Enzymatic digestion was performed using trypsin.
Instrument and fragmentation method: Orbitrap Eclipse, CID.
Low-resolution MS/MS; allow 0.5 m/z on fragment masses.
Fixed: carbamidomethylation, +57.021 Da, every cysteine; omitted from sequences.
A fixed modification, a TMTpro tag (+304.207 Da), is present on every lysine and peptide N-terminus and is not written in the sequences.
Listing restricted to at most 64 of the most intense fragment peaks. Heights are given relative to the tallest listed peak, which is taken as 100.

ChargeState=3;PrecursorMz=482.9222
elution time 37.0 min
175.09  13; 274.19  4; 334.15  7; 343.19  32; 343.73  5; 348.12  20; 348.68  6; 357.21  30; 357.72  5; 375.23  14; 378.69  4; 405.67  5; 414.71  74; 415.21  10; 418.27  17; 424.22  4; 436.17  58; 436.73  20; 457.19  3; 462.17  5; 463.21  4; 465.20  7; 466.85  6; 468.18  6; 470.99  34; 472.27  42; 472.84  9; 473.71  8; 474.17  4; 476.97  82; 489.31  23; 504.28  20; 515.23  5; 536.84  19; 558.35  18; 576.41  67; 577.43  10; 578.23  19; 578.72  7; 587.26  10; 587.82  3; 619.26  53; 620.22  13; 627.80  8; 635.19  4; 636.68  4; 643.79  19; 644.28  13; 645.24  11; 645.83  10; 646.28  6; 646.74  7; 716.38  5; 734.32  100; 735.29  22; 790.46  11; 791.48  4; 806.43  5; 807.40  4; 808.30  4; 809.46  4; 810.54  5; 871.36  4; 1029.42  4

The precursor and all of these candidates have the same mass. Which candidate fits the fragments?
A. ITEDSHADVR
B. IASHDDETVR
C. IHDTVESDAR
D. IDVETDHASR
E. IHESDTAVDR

Option: B; peptide: IASHDDETVR. For the b and y ions, the match counts are 8 for A, 19 for B, 7 for C, 6 for D and 6 for E.

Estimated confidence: near certain, 99%
Peak annotations: y1 (175.09), y2 (274.19), b4++ or y3-H2O (357.21), y3 (375.23), b5-H2O++ (405.67), b5++ (414.71), b1 (418.27), y7++ (436.17), b6++ (472.27), p-H2O+++ (476.97), b2 (489.31), y4 (504.28), y9++ (515.23), b7++ (536.84), b3-H2O (558.35), b3 (576.41), b3 iso1 (577.43), b8-H2O++ (578.23), b8++ (587.26), y5 (619.26), y5 iso1 (620.22), b9-H2O++ (627.80), y6 (734.32), y6 iso1 (735.29), y7 (871.36), y9 (1029.42)